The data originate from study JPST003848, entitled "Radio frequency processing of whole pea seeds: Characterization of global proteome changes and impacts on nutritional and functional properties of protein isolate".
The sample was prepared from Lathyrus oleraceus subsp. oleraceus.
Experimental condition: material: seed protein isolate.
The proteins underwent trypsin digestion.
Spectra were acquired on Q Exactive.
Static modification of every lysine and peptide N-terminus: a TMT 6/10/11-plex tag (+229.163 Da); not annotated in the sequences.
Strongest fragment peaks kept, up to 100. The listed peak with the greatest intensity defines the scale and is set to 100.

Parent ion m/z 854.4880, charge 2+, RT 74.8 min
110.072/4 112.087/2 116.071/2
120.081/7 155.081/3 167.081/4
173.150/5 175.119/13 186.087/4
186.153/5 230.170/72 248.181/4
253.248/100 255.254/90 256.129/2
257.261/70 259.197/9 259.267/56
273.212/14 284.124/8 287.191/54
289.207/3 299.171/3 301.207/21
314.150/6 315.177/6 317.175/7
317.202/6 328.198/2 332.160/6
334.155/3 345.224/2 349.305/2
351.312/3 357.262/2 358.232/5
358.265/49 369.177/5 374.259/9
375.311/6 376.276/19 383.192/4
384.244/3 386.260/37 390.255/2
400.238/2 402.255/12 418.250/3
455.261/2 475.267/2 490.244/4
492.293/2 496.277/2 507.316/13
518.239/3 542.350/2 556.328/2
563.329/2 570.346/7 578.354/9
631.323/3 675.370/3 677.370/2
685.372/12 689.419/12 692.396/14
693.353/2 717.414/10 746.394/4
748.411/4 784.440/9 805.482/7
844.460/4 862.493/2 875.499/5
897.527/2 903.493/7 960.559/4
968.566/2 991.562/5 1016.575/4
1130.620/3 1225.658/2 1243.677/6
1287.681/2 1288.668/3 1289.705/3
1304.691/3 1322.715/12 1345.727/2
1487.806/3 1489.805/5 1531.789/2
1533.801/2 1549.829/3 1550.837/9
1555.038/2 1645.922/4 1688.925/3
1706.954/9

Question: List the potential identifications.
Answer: GVPSFWLNAMK (99%)

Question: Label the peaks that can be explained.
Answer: imm F = 120.081 | cleaved tag = 230.170 | a1 = 259.197 | b1 = 287.191 | LNA internal = 299.171 | PSF-H2O internal = 314.150 | PSF internal = 332.160 | a2 = 358.265 | y1 = 376.276 | b2 = 386.260 | y2 = 507.316 | PSFW internal = 518.239 | a4 = 542.350 | b4 = 570.346 | y3 = 578.354 | PSFWL internal = 631.323 | y4-NH3 = 675.370 | a5 = 689.419 | y4 = 692.396 | b5 = 717.414 | y5 = 805.482 | a6 = 875.499 | b6 = 903.493 | y6 = 991.562 | b7 = 1016.575 | b8 = 1130.620 | y8 = 1225.658 | y9-H2O = 1304.691 | y9 = 1322.715

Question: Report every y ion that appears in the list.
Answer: y1, y2, y3, y4, y5, y6, y8 and y9.

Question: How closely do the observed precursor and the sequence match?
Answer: Calculated m/z: 854.4865; error: +1.8 ppm.

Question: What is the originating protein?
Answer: Nucleosome assembly protein 1 (KIW84_013873, A0A9D5GYE0, Pisum sativum), residues 121 to 131 (not unique: other genes encoding it, 1).

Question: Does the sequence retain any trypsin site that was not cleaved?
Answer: There are none.